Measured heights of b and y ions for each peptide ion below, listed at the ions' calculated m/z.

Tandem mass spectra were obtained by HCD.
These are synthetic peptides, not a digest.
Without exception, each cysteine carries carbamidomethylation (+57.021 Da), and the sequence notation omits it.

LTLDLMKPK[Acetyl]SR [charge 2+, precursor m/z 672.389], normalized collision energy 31
175.119, 60 "y1"
215.139, 280 "b2"
329.206, 20 "y5^2"
443.250, 350 "b4"
451.268, 90 "y7^2"
508.781, 260 "y8^2"
529.309, 999 "y4"
556.334, 100 "b5"
565.324, 460 "y9^2"
615.847, 350 "y10^2"
657.404, 569 "y5"
788.445, 619 "y6"
901.529, 340 "y7"
1016.556, 420 "y8"
1129.640, 270 "y9"
1230.688, 60 "y10"

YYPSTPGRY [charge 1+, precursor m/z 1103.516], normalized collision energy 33
327.134, 80 "b2"
395.204, 20 "y3"
424.187, 20 "b3"
492.257, 190 "y4"
593.304, 40 "y5"
612.266, 20 "b5"
777.389, 130 "y7"
922.442, 140 "b8"
940.452, 999 "y8"

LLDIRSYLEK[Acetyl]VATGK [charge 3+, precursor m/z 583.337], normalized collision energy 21
204.134, 10 "y2"
227.175, 120 "b2"
305.182, 20 "y3"
323.200, 10 "y6^2"
342.202, 10 "b3"
376.219, 30 "y4"
387.721, 20 "y7^2"
431.245, 20 "b7^2"
444.263, 20 "y8^2"
475.287, 40 "y5"
487.787, 20 "b8^2"
552.308, 10 "b9^2"
637.361, 40 "b10^2"
645.393, 40 "y6"
647.362, 30 "y11^2"
686.895, 20 "b11^2"
703.904, 80 "y12^2"
722.414, 20 "b12^2"
761.417, 999 "y13^2"
774.436, 60 "y7"
817.959, 210 "y14^2"
861.483, 40 "b7"
887.520, 20 "y8"
974.567, 20 "b8"
1103.609, 10 "b9"

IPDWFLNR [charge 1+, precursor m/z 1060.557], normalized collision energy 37
175.119, 270 "y1"
211.144, 50 "b2"
289.162, 90 "y2"
326.171, 230 "b3"
402.246, 50 "y3"
512.250, 110 "b4"
549.314, 90 "y4"
659.319, 140 "b5"
735.394, 999 "y5"
850.421, 100 "y6"
947.473, 50 "y7"

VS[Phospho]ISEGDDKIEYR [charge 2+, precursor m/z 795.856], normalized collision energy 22
175.119, 110 "y1"
338.182, 899 "y2"
467.225, 260 "y3"
580.309, 170 "y4"
596.233, 80 "b5"
606.281, 370 "y10^2"
662.823, 999 "y11^2"
708.404, 310 "y5"
768.281, 120 "b7"
823.431, 290 "y6"
883.308, 130 "b8"
995.479, 599 "y8"
1124.522, 190 "y9"
1211.554, 509 "y10"
1253.530, 240 "b11"

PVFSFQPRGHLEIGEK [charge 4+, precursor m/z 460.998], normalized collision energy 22
147.113, 30 "y1"
197.128, 160 "b2"
344.197, 10 "b3"
344.697, 30 "y6^2"
422.896, 10 "b11^3"
446.261, 70 "y4"
465.910, 110 "b12^3"
470.921, 50 "y12^3"
499.932, 70 "y13^3"
503.605, 10 "b13^3"
548.955, 999 "y14^3"
565.626, 90 "b15^3"
568.315, 130 "y10^2"
575.304, 40 "y5"
577.299, 110 "b10^2"
581.977, 90 "y15^3"
632.344, 30 "y11^2"
698.362, 30 "b12^2"
705.878, 100 "y12^2"
749.394, 250 "y13^2"
822.928, 40 "y14^2"

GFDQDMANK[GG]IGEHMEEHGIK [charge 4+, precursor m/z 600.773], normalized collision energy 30
147.113, 260 "y1"
205.097, 579 "b2"
260.197, 60 "y2"
317.218, 180 "y3"
320.124, 180 "b3"
454.277, 170 "y4"
490.735, 280 "y8^2"
507.921, 40 "y12^3"
545.935, 80 "y13^3"
555.256, 50 "y9^2"
569.614, 110 "y14^3"
583.320, 170 "y5"
583.767, 999 "y10^2"
613.294, 170 "y15^3"
640.309, 899 "y11^2"
646.290, 160 "b11^2"
651.637, 130 "y16^3"
694.323, 70 "y17^3"
712.362, 140 "y6"
732.665, 440 "y18^3"
761.378, 480 "y12^2"
818.399, 699 "y13^2"
843.403, 250 "y7"
853.918, 939 "y14^2"
919.438, 639 "y15^2"
976.951, 849 "y16^2"
980.462, 160 "y8"
1166.526, 260 "y10"
1279.610, 70 "y11"

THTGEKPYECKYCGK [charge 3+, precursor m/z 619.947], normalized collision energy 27
147.113, 125 "y1"
204.134, 94 "y2"
239.114, 999 "b2"
340.162, 156 "b3"
364.165, 31 "y3"
408.181, 62 "y6^2"
457.722, 31 "b8^2"
527.228, 62 "y4"
602.259, 94 "b10^2"
602.760, 156 "y9^2"
666.807, 62 "y10^2"
759.839, 219 "y12^2"
810.363, 812 "y13^2"
815.354, 62 "y6"
1204.513, 94 "y9"

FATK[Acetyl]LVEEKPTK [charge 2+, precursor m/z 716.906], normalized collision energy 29
147.113, 160 "y1"
219.113, 440 "b2"
248.160, 90 "y2"
320.160, 120 "b3"
345.213, 849 "y3"
473.308, 330 "y4"
490.266, 180 "b4"
557.329, 210 "y9^2"
602.351, 260 "y5"
603.350, 260 "b5"
607.853, 669 "y10^2"
643.372, 200 "y11^2"
702.419, 90 "b6"
731.393, 659 "y6"
830.462, 999 "y7"
831.461, 470 "b7"
943.546, 909 "y8"
960.504, 40 "b8"
1088.599, 10 "b9"
1113.651, 240 "y9"
1185.651, 10 "b10"
1214.699, 230 "y10"
1285.736, 30 "y11"
1286.699, 40 "b11"

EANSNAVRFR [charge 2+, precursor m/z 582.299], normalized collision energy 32
175.119, 699 "y1"
201.087, 110 "b2"
322.187, 290 "y2"
425.238, 160 "y7^2"
482.260, 220 "y8^2"
517.778, 999 "y9^2"
648.394, 120 "y5"
762.437, 140 "y6"
842.411, 170 "b8"
849.469, 130 "y7"
989.480, 170 "b9"